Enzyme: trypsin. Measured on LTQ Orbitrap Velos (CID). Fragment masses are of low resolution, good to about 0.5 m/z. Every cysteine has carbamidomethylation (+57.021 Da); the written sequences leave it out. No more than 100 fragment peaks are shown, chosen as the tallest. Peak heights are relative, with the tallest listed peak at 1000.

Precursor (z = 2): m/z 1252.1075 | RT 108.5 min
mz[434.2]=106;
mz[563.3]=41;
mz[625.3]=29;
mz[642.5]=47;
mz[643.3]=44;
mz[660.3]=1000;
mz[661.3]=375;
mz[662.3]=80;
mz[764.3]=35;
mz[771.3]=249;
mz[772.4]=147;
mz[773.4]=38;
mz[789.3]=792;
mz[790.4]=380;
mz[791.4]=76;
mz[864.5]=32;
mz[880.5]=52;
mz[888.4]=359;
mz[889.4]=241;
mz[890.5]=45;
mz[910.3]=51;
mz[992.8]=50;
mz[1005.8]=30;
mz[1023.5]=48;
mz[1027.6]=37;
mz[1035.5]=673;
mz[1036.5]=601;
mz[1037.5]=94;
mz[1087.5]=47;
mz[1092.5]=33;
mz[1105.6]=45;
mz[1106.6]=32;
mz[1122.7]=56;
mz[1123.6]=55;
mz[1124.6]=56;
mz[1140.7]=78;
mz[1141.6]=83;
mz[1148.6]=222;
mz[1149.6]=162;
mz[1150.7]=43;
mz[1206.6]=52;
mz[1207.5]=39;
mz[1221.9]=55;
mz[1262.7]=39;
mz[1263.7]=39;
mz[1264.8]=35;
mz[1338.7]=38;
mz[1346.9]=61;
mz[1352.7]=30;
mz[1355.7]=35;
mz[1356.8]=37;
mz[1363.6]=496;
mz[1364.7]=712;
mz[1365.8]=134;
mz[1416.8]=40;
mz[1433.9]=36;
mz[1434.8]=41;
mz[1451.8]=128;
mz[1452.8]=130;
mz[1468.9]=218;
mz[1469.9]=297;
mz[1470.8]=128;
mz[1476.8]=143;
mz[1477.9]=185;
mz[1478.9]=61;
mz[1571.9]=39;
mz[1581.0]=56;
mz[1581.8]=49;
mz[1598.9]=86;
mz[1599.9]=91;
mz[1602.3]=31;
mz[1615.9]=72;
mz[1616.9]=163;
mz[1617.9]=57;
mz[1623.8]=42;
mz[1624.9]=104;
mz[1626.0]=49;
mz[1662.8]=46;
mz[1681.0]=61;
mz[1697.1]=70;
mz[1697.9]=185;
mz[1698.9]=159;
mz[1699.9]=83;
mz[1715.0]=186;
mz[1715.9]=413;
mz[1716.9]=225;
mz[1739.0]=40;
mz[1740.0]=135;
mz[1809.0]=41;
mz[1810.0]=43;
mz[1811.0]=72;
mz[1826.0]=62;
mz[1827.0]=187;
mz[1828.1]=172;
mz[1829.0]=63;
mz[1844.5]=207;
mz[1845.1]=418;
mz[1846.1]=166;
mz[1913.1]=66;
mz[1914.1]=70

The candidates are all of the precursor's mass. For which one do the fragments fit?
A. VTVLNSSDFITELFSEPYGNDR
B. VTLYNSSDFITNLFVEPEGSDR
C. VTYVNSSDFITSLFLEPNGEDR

The peptide is VTLYNSSDFITNLFVEPEGSDR (B).

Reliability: 99%
Labelled peaks: y4 434.2 | y6 660.3 | y7 789.3 | y8 888.4 | y9 1035.5 | y10 1148.6 | y11 1262.7 | y12 1363.6 | y13 1476.8 | y14 1623.8 | b8 880.5 | b9 1027.6 | b10 1140.7 | b12 1355.7 | b13 1468.9 | b14 1615.9 | y7-H2O 771.3 | b12-NH3 1338.7 | b13-NH3 1451.8 | b14-NH3 1598.9 | y6 13C 661.3 | y7-H2O 13C 772.4 | y7 13C 790.4 | y8 13C 889.4 | y10 13C 1149.6 | y11 13C 1263.7 | b12 13C 1356.8 | b13-NH3 13C 1452.8 | b14-NH3 13C 1599.9